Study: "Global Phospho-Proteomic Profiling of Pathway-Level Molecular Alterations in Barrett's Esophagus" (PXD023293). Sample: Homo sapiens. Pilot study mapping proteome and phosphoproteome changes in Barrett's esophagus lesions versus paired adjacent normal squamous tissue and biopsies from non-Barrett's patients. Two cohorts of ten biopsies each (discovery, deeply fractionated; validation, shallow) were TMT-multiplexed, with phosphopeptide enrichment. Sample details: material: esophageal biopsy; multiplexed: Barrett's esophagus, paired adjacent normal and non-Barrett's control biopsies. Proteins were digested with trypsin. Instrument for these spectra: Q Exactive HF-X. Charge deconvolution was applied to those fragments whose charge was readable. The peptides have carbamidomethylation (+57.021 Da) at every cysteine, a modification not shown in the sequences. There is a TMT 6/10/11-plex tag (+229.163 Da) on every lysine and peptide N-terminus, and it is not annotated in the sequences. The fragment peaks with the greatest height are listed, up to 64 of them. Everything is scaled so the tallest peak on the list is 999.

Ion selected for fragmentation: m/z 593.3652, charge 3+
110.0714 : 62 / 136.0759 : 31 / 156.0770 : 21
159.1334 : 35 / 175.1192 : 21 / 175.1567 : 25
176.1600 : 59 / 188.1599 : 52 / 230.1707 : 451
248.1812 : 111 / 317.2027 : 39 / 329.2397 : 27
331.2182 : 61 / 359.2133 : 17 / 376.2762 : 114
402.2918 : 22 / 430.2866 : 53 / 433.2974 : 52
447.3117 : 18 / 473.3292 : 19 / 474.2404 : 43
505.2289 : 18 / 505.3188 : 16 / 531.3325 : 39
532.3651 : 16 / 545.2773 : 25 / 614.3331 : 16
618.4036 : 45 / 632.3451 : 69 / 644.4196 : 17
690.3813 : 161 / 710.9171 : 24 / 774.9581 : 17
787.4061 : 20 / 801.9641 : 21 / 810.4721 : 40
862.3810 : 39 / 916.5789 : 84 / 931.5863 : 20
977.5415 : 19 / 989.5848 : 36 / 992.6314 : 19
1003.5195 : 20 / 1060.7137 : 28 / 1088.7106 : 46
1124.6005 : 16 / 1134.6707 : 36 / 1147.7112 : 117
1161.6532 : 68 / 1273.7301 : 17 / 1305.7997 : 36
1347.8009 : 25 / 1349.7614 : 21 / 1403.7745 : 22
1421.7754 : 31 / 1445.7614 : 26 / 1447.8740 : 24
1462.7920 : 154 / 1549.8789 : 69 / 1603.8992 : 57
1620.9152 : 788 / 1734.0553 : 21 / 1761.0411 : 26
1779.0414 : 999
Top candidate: TVTISKPCGK
Confidence: fairly confident, 90%
Not ruled out: nothing close
Error: -0.1 ppm
Share of listed intensity explained: 23%
Bond coverage: 7 of 9
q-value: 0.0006
Precursor neutral mass: 1777.074 Da
Order not fixed by the main ion series: S5-K6, P7-C8
Interpreted peaks:
230.1707  tag ion
331.2182  b1
376.2762  y1
402.2918  a2
430.2866  b2
433.2974  y2
531.3325  b3
644.4196  b4
690.3813  y4
1060.7137  a6
1088.7106  b6
1134.6707  y6
1447.8740  y9